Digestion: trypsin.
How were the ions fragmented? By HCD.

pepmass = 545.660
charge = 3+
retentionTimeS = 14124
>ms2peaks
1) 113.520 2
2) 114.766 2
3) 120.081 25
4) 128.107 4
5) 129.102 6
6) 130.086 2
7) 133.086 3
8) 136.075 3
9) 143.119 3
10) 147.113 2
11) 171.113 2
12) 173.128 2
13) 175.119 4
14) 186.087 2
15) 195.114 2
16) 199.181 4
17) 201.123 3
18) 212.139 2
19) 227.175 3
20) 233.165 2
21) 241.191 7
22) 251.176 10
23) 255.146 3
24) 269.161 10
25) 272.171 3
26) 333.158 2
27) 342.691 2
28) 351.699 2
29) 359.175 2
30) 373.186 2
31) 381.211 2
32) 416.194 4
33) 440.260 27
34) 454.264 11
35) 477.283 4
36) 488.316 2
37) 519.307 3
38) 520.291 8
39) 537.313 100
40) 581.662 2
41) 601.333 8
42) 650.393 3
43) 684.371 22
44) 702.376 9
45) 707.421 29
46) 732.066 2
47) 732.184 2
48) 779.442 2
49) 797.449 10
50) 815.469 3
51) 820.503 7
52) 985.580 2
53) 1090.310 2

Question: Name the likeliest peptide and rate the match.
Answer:
1. (+42.01)-LLGQFTLIGIPPAPR (confident)

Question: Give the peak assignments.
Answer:
mz,ion
175.12,y(1)
272.17,y(2)
440.26,y(4)
537.31,y(5)
269.16,y(5)^2
650.39,y(6)
707.42,y(7)
820.50,y(8)
454.26,b(4)
601.33,b(5)
702.38,b(6)
815.47,b(7)
985.58,b(9)
255.15,y(2)-NH3
520.29,y(5)-NH3
251.18,b(2)-H2O
684.37,b(6)-H2O
797.45,b(7)-H2O
128.11,a(1)
241.19,a(2)
143.12,internal LG-CO
171.11,internal LG
186.09,internal GQ
195.11,internal PP
199.18,internal LI-CO
227.18,internal LI
333.16,internal GQF
120.08,imm(F)

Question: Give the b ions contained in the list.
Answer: b4, b5, b6, b7 and b9.

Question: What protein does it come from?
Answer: Stress-70 protein, mitochondrial (HSPA9, P38646), residues 499 to 513.

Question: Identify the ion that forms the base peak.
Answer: m/z: 537.313 | Ion: y(5) | Description: the last 5 residues (PPAPR), charge 1+